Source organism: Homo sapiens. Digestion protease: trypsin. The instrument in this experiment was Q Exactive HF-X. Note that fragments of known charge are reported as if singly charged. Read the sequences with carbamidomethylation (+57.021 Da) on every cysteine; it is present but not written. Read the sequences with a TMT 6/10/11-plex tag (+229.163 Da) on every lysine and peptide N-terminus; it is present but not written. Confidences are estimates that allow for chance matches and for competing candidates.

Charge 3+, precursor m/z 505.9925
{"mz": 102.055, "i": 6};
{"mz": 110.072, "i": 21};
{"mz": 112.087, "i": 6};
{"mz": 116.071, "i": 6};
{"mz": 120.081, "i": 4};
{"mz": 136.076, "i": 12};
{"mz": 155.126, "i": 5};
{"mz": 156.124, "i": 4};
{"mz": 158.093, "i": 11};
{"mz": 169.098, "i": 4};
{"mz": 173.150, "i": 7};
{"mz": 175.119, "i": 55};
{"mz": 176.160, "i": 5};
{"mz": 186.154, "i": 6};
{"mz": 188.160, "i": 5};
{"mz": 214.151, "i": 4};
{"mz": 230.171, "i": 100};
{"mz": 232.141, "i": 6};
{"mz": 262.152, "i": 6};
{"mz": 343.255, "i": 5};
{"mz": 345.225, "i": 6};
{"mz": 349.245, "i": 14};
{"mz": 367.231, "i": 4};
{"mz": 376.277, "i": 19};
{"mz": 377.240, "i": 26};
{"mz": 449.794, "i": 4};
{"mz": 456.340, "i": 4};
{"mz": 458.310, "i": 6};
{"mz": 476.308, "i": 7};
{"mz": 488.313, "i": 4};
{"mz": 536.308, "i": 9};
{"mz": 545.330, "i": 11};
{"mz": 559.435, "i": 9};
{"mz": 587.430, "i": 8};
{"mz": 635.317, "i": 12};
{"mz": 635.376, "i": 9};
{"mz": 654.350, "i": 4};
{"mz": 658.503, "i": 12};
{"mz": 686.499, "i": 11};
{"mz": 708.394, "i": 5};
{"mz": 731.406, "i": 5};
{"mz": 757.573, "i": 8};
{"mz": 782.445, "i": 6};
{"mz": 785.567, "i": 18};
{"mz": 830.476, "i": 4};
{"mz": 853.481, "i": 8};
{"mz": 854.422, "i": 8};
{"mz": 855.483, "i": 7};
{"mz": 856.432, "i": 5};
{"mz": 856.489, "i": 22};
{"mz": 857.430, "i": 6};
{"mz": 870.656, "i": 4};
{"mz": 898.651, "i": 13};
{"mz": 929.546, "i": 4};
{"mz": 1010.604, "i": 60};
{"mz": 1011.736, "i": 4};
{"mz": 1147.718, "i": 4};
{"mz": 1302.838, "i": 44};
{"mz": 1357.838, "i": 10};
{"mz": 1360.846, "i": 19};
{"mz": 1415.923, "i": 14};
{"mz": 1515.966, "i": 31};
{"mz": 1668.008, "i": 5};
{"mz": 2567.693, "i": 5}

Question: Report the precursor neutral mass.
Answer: With 1.00728 as the proton mass, (m/z − 1.00728) × 3 = 1514.956 Da.

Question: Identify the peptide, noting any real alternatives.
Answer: KVVILSQDR
How sure: 99%

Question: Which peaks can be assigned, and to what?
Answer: immonium R-NH3 at 112.087, y_1-NH3 at 158.093, y_1 at 175.119, tag ion at 230.171, a_1 at 559.435, b_1 at 587.430, a_2 at 658.503, b_2 at 686.499, y_6 at 731.406, a_3 at 757.573, b_3 at 785.567, y_7 at 830.476, a_4 at 870.656, b_4 at 898.651, y_8 at 929.546, b_5 at 1011.736, precursor at 1515.966

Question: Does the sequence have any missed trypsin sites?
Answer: Yes; the enzyme missed 1, after K1.

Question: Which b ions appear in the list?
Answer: b1, b2, b3, b4 and b5.

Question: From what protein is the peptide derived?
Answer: Uridine-cytidine kinase 1 (UCK1, Q9HA47), residues 58 to 66.

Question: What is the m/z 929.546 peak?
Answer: Ion y_8 is the peak at m/z 929.546: the last 8 residues (VVILSQDR), charge 1+.